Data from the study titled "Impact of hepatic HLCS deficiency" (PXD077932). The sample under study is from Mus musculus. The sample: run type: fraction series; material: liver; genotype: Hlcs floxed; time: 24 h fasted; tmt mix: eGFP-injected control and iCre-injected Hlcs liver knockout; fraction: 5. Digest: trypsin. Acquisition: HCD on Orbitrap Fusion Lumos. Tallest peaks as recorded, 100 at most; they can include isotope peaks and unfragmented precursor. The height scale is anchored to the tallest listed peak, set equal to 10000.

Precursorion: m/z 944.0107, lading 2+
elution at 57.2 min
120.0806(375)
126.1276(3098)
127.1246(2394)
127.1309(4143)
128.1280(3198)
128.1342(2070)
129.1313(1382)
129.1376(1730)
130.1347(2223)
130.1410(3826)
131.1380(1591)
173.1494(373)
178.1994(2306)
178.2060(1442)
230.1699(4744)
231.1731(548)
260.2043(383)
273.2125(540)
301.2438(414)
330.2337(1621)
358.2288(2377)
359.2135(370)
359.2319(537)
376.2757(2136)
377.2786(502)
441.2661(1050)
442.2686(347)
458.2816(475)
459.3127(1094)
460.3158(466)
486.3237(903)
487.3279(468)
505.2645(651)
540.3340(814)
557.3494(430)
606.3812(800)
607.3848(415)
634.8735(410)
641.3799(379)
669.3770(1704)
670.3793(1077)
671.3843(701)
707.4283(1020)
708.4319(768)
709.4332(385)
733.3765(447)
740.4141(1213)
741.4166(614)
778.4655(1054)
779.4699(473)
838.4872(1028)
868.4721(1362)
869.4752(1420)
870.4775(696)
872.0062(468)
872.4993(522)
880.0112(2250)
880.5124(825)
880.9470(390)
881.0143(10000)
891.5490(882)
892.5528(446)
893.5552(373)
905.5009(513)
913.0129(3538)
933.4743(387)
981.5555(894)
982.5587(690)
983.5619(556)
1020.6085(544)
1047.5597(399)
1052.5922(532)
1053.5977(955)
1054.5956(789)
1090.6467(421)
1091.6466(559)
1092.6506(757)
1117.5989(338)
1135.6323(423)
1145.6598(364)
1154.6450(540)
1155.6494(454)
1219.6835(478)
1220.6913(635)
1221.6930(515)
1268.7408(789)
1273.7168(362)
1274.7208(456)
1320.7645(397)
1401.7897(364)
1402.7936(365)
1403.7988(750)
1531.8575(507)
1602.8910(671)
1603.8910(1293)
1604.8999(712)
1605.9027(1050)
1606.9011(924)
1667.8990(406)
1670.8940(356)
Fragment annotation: 376.2757 [y(1)] | 1154.6450 [y(8)] | 358.2288 [b(1)] | 505.2645 [b(2)] | 733.3765 [b(4)] | 459.3127 [y(2)-CH4SO] | 606.3812 [y(3)-CH4SO] | 707.4283 [y(4)-CH4SO] | 778.4655 [y(5)-CH4SO] | 891.5490 [y(6)-CH4SO] | 1090.6467 [y(8)-CH4SO] | 1219.6835 [y(9)-CH4SO] | 441.2661 [b(2)-CH4SO] | 540.3340 [b(3)-CH4SO] | 669.3770 [b(4)-CH4SO] | 740.4141 [b(5)-CH4SO] | 868.4721 [b(6)-CH4SO] | 981.5555 [b(7)-CH4SO] | 1052.5922 [b(8)-CH4SO] | 330.2337 [a(1)] | 120.0806 [imm(F)] | 230.1699 [intact tag] | 126.1276 [reporter] | 127.1246 [reporter] | 127.1309 [reporter] | 128.1280 [reporter] | 128.1342 [reporter] | 129.1313 [reporter] | 129.1376 [reporter] | 130.1347 [reporter] | 130.1410 [reporter] | 131.1380 [reporter] | 231.1731 [intact tag 13C] | 359.2319 [b(1) 13C] | 377.2786 [y(1) 13C] | 442.2686 [b(2)-CH4SO 13C] | 460.3158 [y(2)-CH4SO 13C] | 607.3848 [y(3)-CH4SO 13C] | 670.3793 [b(4)-CH4SO 13C] | 671.3843 [b(4)-CH4SO 13C2] | 708.4319 [y(4)-CH4SO 13C] | 709.4332 [y(4)-CH4SO 13C2] | 741.4166 [b(5)-CH4SO 13C] | 779.4699 [y(5)-CH4SO 13C] | 869.4752 [b(6)-CH4SO 13C] | 870.4775 [b(6)-CH4SO 13C2] | 892.5528 [y(6)-CH4SO 13C] | 893.5552 [y(6)-CH4SO 13C2] | 982.5587 [b(7)-CH4SO 13C] | 983.5619 [b(7)-CH4SO 13C2] | 1091.6466 [y(8)-CH4SO 13C] | 1092.6506 [y(8)-CH4SO 13C2] | 1155.6494 [y(8) 13C] | 1220.6913 [y(9)-CH4SO 13C] | 1221.6930 [y(9)-CH4SO 13C2]
Peptide call: (tmt)-QM(ox)VEAQLATFM(ox)K(tmt) 90%
Mods: a TMT 6/10/11-plex tag on the N-terminus, oxidation on M2, oxidation on M11 and a TMT 6/10/11-plex tag on K12 | Chemical formula: C77[13C]8H141N17[15N]2O24S2 | Calculated monoisotopic mass: 1886.0047 Da | Precursor error: +1.1 ppm | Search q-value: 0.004 | Source protein: Protein S100-A9 (S100a9, P31725) | Location: 40-51 | Taxon: Mus musculus | Residues the ladder does not order: V3-E4, A5-M11